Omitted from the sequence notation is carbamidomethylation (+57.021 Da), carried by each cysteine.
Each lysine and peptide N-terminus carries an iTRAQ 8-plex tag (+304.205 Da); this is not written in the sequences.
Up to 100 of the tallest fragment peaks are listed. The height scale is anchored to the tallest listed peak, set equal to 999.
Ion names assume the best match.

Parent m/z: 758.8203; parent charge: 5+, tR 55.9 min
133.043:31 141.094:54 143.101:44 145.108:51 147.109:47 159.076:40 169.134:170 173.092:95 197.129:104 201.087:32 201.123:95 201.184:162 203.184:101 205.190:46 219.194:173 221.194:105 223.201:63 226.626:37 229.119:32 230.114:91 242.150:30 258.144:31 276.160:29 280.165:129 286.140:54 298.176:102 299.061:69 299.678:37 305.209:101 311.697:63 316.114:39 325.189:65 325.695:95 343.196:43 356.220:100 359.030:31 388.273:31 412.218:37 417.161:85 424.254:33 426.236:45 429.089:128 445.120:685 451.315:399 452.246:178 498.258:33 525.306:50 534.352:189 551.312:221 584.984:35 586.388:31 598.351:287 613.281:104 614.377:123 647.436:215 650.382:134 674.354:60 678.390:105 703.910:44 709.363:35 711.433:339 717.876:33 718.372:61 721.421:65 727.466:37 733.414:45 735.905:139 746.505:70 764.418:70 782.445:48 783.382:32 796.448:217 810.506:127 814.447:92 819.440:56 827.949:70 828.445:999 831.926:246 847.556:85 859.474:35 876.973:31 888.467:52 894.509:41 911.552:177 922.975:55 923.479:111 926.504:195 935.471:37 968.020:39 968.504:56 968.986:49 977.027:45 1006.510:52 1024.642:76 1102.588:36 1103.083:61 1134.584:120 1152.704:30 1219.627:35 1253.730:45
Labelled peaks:
159.076 AS internal
169.134 PV-28 internal
173.092 TA internal
197.129 PV internal
201.087 AE internal
201.123 VT internal
229.119 DL internal
230.114 TGA internal
242.150 GAL internal
258.144 VAS internal
280.165 PVT-18 internal
286.140 DLG internal
298.176 PVT internal
299.678 y2(2+)
305.209 whole tag
316.114 AED internal
325.189 QPV internal
343.196 TGAL internal
356.220 y3(2+)
417.161 TAED internal
424.254 a1
426.236 QPVT internal
451.315 y1
452.246 b1
498.258 PVTAE internal
534.352 y2-64
551.312 b2
586.388 b3-64
598.351 y2
613.281 PVTAED internal
647.436 y3-64
650.382 b3
678.390 b7(2+)
711.433 y3
721.421 b4
733.414 KDGQ internal
735.905 b8(2+)
746.505 y4-64
764.418 b9(2+)
810.506 y4
819.440 b10-18(2+)
828.445 b10(2+)
847.556 y5-64
859.474 b6-64
876.973 b11(2+)
894.509 y5-17
911.552 y5
923.479 b6
926.504 b12(2+)
968.020 b13-18(2+)
968.504 b13-17(2+)
977.027 b13(2+)
1024.642 y6
1134.584 b16(2+)
1152.704 y8
1219.627 b18(2+)
1253.730 y9
Suggested sequence: M[Oxidation]VVASDKDGQPVTAEDLGVTGALTVLM[Oxidation]K
Estimated probability: 99%
Molecular formula: C143[13C]21H281N40[15N]3O53S2; Calculated monoisotopic mass: 3789.0672 Da; Intensity explained: 64%; Bond coverage: 22 of 27; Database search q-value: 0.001; Measured neutral mass: 3789.065 Da; Stretches of unproven order: S5-D6, A14-D16, L17-G18, G21-A22

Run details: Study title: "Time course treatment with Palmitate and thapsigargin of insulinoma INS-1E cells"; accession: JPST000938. Organism(s): Rattus rattus. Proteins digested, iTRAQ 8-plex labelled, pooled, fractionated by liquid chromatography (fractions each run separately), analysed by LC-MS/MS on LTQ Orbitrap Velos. Conditions of this sample: material: INS-1E insulinoma cells; strain: INS-1E. Digestion enzyme: trypsin. The peptide ions were fragmented by HCD; the mass spectrometer was LTQ Orbitrap Velos.